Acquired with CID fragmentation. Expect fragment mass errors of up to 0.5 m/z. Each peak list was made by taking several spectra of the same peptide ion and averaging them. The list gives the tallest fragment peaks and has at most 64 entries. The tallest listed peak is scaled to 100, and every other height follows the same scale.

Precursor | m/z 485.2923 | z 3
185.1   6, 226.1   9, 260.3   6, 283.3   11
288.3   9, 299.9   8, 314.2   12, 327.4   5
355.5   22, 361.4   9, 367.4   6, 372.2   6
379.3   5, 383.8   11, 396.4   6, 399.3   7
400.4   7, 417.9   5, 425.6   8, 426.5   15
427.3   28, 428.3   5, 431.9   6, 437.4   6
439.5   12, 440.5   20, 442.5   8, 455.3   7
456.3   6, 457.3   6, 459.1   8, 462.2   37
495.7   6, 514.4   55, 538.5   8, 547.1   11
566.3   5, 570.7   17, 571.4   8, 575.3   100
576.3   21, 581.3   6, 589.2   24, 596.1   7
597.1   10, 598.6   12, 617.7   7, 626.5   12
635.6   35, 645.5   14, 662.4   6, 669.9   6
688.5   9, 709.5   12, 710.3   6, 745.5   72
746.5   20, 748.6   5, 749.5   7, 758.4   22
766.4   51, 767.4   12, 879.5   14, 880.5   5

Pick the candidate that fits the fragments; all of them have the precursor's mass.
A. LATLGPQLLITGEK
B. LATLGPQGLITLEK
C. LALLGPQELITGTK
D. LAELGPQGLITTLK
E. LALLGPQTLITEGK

Answer: D (LAELGPQGLITTLK).

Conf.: 99%
Peak assignments: 185.1 b2 | 260.3 y2 | 288.3 y5²⁺ | 314.2 b3 | 355.5 b7²⁺ | 361.4 y3 | 383.8 b8²⁺ | 399.3 a4 | 427.3 b4 | 437.4 y8²⁺ | 440.5 b9²⁺ | 462.2 y4 | 514.4 y10²⁺ | 538.5 b11-H2O²⁺ | 575.3 y5 | 576.3 y5 M+1 | 581.3 b6 | 626.5 y12-H2O²⁺ | 635.6 y12²⁺ | 645.5 b13-H2O²⁺ | 688.5 y6 | 709.5 b7 | 745.5 y7 | 746.5 y7 M+1 | 766.4 b8 | 767.4 b8 M+1 | 879.5 b9 | 880.5 b9 M+1